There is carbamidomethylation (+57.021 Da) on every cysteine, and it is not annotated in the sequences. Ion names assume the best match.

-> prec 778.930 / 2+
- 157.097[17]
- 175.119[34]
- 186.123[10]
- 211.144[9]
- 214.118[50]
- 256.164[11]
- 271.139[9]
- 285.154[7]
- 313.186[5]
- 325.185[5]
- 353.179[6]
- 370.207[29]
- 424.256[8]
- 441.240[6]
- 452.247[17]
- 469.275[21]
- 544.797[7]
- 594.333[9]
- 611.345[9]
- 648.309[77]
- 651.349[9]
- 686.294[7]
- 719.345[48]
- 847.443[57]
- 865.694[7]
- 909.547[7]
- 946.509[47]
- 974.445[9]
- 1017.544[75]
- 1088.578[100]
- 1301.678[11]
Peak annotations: y1+ at 175.12, y6+ at 648.31, y7+ at 719.35, y8+ at 847.44, y9+ at 946.51, y10+ at 1017.54, y11+ at 1088.58, y11++ at 544.80, y12++ at 594.33, y13+ at 1301.68, y13++ at 651.35, b2+ at 157.10, b3+ at 256.16, b4+ at 370.21, b5+ at 469.28, b7+ at 611.35, b10+ at 909.55, b4-NH3+ at 353.18, b5-NH3+ at 452.25, internal VN-CO at 186.12, internal VN at 214.12, internal NVA at 285.15, internal VVN at 313.19
Peptide call: GVVNVAAVKAPGFGDR
Confidence: 99%
Mods: none | Formula: C69H113N21O20 | Calculated mass: 1555.8471 Da | Matched intensity: 92% | Cleavages seen: 10 of 15

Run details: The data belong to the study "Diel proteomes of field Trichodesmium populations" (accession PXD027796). Recorded for this sample: organism: Trichodesmium; material: colonies of mixed morphology; setting: open ocean surface, subtropical Atlantic; extract: SDS protein extract, tryptic digest. Proteins were subjected to digestion with trypsin. The mass spectrometer was Q Exactive HF.